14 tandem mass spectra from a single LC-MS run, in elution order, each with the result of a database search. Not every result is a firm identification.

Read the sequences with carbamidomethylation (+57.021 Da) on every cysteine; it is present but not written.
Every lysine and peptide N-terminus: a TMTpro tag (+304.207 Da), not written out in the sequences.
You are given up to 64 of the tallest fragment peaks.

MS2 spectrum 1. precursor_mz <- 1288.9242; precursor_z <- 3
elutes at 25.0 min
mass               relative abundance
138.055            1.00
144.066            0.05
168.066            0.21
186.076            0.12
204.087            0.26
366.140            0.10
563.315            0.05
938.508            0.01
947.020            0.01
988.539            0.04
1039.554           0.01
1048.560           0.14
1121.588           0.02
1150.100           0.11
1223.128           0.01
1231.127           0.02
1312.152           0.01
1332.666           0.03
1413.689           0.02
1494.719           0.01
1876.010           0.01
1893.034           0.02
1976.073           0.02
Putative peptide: unassigned
Measured neutral mass: 3863.751 Da

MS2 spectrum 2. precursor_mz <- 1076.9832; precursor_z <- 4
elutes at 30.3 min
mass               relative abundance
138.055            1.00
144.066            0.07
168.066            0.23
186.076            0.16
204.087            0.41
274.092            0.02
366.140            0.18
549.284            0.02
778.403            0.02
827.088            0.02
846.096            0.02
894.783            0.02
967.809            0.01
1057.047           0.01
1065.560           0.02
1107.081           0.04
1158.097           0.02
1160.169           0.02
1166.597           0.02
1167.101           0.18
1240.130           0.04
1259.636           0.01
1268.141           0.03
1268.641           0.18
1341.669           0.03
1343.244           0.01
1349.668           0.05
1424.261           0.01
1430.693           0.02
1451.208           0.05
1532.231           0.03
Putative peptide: none found
Measured neutral mass: 4303.904 Da

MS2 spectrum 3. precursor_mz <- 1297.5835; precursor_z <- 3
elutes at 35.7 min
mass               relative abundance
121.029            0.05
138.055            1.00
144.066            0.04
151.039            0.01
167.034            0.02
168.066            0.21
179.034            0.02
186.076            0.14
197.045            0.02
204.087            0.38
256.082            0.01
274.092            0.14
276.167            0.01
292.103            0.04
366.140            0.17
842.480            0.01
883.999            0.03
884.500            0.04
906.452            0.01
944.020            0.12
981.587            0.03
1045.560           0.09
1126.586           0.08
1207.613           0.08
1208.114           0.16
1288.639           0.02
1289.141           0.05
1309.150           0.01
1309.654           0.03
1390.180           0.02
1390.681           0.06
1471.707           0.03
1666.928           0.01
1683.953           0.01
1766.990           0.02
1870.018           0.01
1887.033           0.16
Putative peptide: KEDALN(HexNAc4Hex5NeuAc2)ETR at M+2
Assignment confidence: 90%
Other possibilities: none
Bond coverage: 2 of 8
Measured neutral mass: 3889.729 Da (M+2 peak)
Peak labels: 138.055: HexNAc fragment oxonium, 204.087: HexNAc oxonium, 168.066: HexNAc-2H2O oxonium, 366.140: HexHexNAc oxonium, 1887.033: Y1, 1208.114: Y4++ M+1, 274.092: NeuAc-H2O oxonium, 186.076: HexNAc-H2O oxonium, 944.020: Y1++, 1045.560: Y2++, 1126.586: Y3++, 1207.613: Y4++, 1289.141: Y5++ M+1, 144.066: HexNAc fragment oxonium, 292.103: NeuAc oxonium, 981.587: b3, 1288.639: Y5++, 276.167: y2, 1683.953: Y0, 842.480: Y0++

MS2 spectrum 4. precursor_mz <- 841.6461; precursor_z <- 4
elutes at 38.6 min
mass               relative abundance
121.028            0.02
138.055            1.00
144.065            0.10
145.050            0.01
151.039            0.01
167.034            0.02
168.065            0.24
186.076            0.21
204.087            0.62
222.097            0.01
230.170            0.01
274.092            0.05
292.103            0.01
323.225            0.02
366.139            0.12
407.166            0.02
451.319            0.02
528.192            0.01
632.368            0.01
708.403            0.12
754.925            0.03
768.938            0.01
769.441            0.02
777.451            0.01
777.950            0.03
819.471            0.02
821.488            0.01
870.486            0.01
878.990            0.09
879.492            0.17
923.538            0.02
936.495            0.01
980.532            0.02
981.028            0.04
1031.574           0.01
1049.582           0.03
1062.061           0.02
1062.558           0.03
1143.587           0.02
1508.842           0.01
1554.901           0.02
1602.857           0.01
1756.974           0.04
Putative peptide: GGNVTLPCK with an N-glycan of about 1810 Da, composition not settled
Assignment confidence: 90%
Other possibilities: none
Measured neutral mass: 3362.555 Da
Peak labels: 138.055: HexNAc fragment oxonium, 204.087: HexNAc oxonium, 168.065: HexNAc-2H2O oxonium, 186.076: HexNAc-H2O oxonium, 879.492: Y1++ M+1, 708.403: y3, 366.139: HexHexNAc oxonium, 144.065: HexNAc fragment oxonium, 878.990: Y1++, 981.028: Y2++ M+1, 1756.974: Y1, 980.532: Y2++, 451.319: y1, 777.451: Y0++, 632.368: b4, 528.192: Hex2HexNAc oxonium, 821.488: y4

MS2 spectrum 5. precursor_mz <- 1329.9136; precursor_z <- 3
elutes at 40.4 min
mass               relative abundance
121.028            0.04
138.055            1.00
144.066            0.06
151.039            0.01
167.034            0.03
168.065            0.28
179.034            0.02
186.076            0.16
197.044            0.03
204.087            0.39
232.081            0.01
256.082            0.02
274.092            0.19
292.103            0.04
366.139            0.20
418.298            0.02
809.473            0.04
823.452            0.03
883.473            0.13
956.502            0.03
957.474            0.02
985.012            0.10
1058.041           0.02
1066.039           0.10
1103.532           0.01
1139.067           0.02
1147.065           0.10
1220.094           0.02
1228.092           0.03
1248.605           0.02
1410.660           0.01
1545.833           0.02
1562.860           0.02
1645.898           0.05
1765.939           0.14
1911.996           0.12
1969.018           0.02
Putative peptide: LYLDHNN(HexNAc5Hex6Fuc1NeuAc1)LTR
Assignment confidence: 90%
Other possibilities: none
Bond coverage: 2 of 9
Measured neutral mass: 3986.719 Da
Peak labels: 138.055: HexNAc fragment oxonium, 204.087: HexNAc oxonium, 168.065: HexNAc-2H2O oxonium, 366.139: HexHexNAc oxonium, 274.092: NeuAc-H2O oxonium, 186.076: HexNAc-H2O oxonium, 1765.939: Y1, 883.473: Y1++, 1911.996: Y1+Fuc, 985.012: Y2++, 1066.039: Y3++, 1147.065: Y4++, 144.066: HexNAc fragment oxonium, 292.103: NeuAc oxonium, 809.473: b4, 956.502: Y1+Fuc++, 1228.092: Y5++, 1969.018: Y2, 1562.860: Y0, 418.298: b1, 1058.041: Y2+Fuc++

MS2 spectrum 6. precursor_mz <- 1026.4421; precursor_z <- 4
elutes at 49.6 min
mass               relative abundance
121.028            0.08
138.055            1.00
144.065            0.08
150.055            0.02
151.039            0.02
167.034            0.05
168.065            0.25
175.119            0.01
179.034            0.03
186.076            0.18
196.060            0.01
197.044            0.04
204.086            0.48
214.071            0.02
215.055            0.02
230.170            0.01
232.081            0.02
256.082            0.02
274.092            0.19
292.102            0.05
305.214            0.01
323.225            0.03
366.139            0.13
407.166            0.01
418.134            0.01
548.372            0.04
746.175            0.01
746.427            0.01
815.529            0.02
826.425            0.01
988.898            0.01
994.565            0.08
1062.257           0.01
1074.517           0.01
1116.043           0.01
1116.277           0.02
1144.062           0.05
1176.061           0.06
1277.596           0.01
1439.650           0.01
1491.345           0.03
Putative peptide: unidentified
Measured neutral mass: 4101.739 Da

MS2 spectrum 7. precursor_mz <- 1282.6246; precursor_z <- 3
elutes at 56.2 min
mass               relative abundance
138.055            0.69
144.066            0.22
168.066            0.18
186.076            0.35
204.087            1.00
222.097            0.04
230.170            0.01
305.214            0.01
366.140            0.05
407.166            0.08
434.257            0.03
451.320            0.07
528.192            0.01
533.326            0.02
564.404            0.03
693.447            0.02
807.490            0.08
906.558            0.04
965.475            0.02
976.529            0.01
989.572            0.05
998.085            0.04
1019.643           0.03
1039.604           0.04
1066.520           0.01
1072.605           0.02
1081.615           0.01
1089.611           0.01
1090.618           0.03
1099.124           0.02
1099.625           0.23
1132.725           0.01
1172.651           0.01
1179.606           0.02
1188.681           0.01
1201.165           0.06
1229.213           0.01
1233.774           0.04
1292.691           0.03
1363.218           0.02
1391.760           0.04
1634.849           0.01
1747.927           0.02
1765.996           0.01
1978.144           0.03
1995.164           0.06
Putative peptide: EVN(HexNAc6Hex3Fuc1)DTLLVNELK
Assignment confidence: 90%
Other possibilities: none
Bond coverage: 10 of 11
Measured neutral mass: 3844.852 Da
Peak labels: 204.087: HexNAc oxonium, 138.055: HexNAc fragment oxonium, 186.076: HexNAc-H2O oxonium, 1099.625: Y1++, 144.066: HexNAc fragment oxonium, 168.066: HexNAc-2H2O oxonium, 807.490: y4, 451.320: y1, 1995.164: Y0, 1201.165: Y2++, 366.140: HexHexNAc oxonium, 998.085: Y0++, 906.558: y5, 1233.774: y8, 564.404: y2, 1019.643: y6, 434.257: b1, 693.447: y3, 533.326: b2, 1363.218: Y4++, 1089.611: b7, 1172.651: Y1+Fuc++, 1132.725: y7, 305.214: whole tag, 1188.681: b8, 976.529: b6, 528.192: Hex2HexNAc oxonium

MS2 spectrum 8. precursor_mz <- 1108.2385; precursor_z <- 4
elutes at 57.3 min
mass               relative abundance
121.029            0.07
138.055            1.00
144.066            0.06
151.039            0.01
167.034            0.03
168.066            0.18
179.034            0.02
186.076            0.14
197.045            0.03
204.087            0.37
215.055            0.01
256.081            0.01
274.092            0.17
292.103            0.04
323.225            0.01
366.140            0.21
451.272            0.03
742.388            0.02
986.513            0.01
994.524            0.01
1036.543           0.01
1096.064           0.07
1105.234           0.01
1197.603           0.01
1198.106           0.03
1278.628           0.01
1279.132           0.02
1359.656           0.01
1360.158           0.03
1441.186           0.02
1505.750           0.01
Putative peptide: unknown
Measured neutral mass: 4428.925 Da

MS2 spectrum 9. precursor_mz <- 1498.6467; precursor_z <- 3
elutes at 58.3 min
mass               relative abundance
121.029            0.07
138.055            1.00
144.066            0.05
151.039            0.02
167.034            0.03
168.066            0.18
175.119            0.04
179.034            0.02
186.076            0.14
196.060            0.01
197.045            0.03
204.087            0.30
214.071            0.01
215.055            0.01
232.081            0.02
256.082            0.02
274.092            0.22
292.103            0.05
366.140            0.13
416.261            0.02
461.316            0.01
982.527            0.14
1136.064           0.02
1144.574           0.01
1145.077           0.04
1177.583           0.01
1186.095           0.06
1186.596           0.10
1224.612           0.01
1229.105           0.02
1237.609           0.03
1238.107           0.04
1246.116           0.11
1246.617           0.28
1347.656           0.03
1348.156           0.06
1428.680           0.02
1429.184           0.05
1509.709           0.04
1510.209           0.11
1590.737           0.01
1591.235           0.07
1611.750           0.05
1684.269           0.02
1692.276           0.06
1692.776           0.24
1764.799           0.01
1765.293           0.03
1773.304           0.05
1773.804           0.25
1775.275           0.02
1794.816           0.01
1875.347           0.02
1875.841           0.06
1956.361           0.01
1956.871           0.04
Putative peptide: RGTFTDCALAN(HexNAc4Hex5NeuAc2)MTEQIR at M+1
Assignment confidence: 90%
Other possibilities: none
Bond coverage: 4 of 16
Measured neutral mass: 4492.918 Da (M+1 peak)
Peak labels: 138.055: HexNAc fragment oxonium, 204.087: HexNAc oxonium, 1246.617: Y1++ M+1, 274.092: NeuAc-H2O oxonium, 168.066: HexNAc-2H2O oxonium, 186.076: HexNAc-H2O oxonium, 982.527: b6, 366.140: HexHexNAc oxonium, 1510.209: Y4++ M+1, 1246.116: Y1++, 1591.235: Y5++ M+1, 1348.156: Y2++ M+1, 144.066: HexNAc fragment oxonium, 292.103: NeuAc oxonium, 1429.184: Y3++ M+1, 175.119: y1, 1509.709: Y4++, 1145.077: Y0++ M+1, 1347.656: Y2++, 416.261: y3, 1428.680: Y3++, 1144.574: Y0++, 461.316: b1, 1590.737: Y5++

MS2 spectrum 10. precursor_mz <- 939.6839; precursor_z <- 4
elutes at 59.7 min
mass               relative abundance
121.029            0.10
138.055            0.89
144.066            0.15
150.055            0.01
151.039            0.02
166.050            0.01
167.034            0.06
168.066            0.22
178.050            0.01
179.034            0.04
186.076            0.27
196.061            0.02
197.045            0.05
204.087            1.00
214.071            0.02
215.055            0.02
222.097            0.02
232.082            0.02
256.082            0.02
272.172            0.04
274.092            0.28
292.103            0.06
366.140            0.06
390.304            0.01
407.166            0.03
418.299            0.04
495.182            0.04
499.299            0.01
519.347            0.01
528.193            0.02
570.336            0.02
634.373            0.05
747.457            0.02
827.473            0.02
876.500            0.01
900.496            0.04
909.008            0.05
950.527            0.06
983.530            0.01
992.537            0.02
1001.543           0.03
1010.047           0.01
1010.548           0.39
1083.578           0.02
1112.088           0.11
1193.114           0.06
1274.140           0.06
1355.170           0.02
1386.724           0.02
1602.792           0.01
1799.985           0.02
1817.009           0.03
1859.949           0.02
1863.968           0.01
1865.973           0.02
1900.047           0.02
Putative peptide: ITDIEN(HexNAc5Hex3Fuc1NeuAc1)GSLANIPR
Assignment confidence: 90%
Other possibilities: none
Bond coverage: 9 of 13
Measured neutral mass: 3754.706 Da
Peak labels: 204.087: HexNAc oxonium, 138.055: HexNAc fragment oxonium, 1010.548: Y1++, 274.092: NeuAc-H2O oxonium, 186.076: HexNAc-H2O oxonium, 168.066: HexNAc-2H2O oxonium, 144.066: HexNAc fragment oxonium, 1112.088: Y2++, 1193.114: Y3++, 1274.140: Y4++, 292.103: NeuAc oxonium, 366.140: HexHexNAc oxonium, 909.008: Y0++, 634.373: b3, 418.299: b1, 272.172: y2, 1817.009: Y0, 1083.578: Y1+Fuc++, 570.336: y5, 1355.170: Y5++, 747.457: b4, 827.473: y8, 528.193: Hex2HexNAc oxonium, 876.500: b5, 519.347: b2, 390.304: a1, 499.299: y4

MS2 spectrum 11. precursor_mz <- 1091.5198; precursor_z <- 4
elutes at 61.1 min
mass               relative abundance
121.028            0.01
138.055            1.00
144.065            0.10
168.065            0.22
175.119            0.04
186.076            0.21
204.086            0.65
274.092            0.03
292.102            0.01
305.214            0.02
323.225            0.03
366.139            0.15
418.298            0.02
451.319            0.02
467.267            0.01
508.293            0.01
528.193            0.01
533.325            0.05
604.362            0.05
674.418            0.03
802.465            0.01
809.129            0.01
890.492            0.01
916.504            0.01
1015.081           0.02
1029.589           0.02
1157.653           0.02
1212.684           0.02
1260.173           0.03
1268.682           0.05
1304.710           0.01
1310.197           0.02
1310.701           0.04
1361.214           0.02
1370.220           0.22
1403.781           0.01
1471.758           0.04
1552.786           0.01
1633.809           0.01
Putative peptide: LDAPTNLQFVNETDSTVLVR with an N-glycan of about 1826 Da, composition not settled, taking the precursor as the M+1 isotope peak
Assignment confidence: 90%
Other possibilities: none
Measured neutral mass: 4362.050 Da
Peak labels: 138.055: HexNAc fragment oxonium, 204.086: HexNAc oxonium, 1370.220: Y1++, 168.065: HexNAc-2H2O oxonium, 186.076: HexNAc-H2O oxonium, 366.139: HexHexNAc oxonium, 144.065: HexNAc fragment oxonium, 1268.682: Y0++, 533.325: b2, 604.362: b3, 1471.758: Y2++, 175.119: y1, 674.418: y6, 418.298: b1, 1157.653: b8, 305.214: whole tag, 1029.589: b7, 1552.786: Y3++, 916.504: b6, 890.492: y8, 802.465: b5, 1403.781: b10, 1633.809: Y4++, 1304.710: b9, 528.193: Hex2HexNAc oxonium

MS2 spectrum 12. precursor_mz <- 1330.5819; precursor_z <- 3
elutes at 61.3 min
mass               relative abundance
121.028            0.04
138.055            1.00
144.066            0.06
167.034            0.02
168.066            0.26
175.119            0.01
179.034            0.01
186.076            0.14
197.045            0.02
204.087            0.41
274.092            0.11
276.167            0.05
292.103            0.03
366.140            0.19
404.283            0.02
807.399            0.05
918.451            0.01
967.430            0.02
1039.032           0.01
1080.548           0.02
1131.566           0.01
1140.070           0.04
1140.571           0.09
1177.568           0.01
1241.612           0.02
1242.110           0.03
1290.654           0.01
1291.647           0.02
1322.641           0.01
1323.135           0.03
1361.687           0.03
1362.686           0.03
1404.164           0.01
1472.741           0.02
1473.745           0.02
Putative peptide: VCQDCPLLAPLN(HexNAc4Hex5NeuAc1)DTR
Assignment confidence: 90%
Other possibilities: none
Bond coverage: 8 of 14
Measured neutral mass: 3988.724 Da
Peak labels: 138.055: HexNAc fragment oxonium, 204.087: HexNAc oxonium, 168.066: HexNAc-2H2O oxonium, 366.140: HexHexNAc oxonium, 186.076: HexNAc-H2O oxonium, 274.092: NeuAc-H2O oxonium, 1140.571: Y1++ M+1, 144.066: HexNAc fragment oxonium, 276.167: y2, 807.399: b4, 1140.070: Y1++, 1242.110: Y2++ M+1, 292.103: NeuAc oxonium, 1323.135: Y3++ M+1, 1362.686: b9 M+1, 1361.687: b9, 404.283: b1, 967.430: b5, 1241.612: Y2++, 1291.647: b8 M+1, 1290.654: b8, 175.119: y1, 1322.641: Y3++, 1177.568: b7

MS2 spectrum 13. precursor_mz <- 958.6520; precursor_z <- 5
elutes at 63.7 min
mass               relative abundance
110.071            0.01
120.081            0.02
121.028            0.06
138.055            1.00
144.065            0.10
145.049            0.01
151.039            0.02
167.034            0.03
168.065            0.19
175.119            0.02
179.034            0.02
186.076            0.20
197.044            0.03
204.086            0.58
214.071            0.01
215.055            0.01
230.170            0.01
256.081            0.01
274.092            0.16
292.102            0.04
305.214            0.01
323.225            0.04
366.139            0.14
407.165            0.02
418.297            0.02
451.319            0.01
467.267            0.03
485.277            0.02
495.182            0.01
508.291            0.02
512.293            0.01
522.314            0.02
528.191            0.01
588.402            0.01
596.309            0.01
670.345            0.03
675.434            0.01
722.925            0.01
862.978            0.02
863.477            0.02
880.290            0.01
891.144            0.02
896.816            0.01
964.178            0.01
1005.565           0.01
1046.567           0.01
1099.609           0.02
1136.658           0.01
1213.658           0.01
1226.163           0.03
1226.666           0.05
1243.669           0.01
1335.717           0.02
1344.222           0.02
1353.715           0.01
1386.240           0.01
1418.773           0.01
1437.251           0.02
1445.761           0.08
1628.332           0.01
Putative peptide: LGLSFNSISAVDNGSLANTPHLR carrying about 2102 Da of N-glycan of unsettled composition
Assignment confidence: 90%
Other possibilities: none
Measured neutral mass: 4788.224 Da
Peak labels: 138.055: HexNAc fragment oxonium, 204.086: HexNAc oxonium, 186.076: HexNAc-H2O oxonium, 168.065: HexNAc-2H2O oxonium, 366.139: HexHexNAc oxonium, 144.065: HexNAc fragment oxonium, 1445.761: Y1++, 522.314: y4, 1344.222: Y0++, 418.297: b1, 120.081: imm F, 175.119: y1, 964.178: Y1+++, 675.434: b4, 528.191: Hex2HexNAc oxonium, 1136.658: b8, 588.402: b3, 1005.565: b7-H2O, 110.071: imm H, 1628.332: Y3++, 305.214: whole tag

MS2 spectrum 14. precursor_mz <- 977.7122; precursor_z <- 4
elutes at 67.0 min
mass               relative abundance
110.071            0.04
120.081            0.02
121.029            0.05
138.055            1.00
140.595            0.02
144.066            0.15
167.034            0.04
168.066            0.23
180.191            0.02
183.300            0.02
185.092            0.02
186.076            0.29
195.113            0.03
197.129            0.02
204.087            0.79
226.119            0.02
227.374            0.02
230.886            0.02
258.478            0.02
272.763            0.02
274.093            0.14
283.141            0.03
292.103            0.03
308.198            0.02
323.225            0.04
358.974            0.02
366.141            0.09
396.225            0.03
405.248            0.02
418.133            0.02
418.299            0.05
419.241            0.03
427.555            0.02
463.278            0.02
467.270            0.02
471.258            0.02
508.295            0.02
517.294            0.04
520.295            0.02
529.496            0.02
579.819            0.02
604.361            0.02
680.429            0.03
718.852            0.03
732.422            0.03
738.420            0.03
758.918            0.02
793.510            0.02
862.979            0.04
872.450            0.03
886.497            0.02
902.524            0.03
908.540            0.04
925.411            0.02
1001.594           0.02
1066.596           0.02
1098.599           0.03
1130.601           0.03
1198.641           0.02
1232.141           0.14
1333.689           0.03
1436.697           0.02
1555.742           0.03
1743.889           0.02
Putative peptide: IYVLDGTQNDTAFVFPR, glycosylated (about 1648 Da of glycan, composition uncertain)
Assignment confidence: 90%
Other possibilities: none
Measured neutral mass: 3906.820 Da
Peak labels: 138.055: HexNAc fragment oxonium, 204.087: HexNAc oxonium, 186.076: HexNAc-H2O oxonium, 168.066: HexNAc-2H2O oxonium, 144.066: HexNAc fragment oxonium, 1232.141: Y1++, 366.141: HexHexNAc oxonium, 418.299: b1, 908.540: b5, 1130.601: Y0++, 680.429: b3, 419.241: y3, 1333.689: Y2++, 1066.596: b7, 793.510: b4, 120.081: imm F

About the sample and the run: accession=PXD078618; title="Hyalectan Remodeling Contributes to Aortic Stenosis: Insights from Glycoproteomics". Organism: Homo sapiens. Digestion: trypsin. Mass spectrometer: Orbitrap Ascend. Fragmentation method: HCD.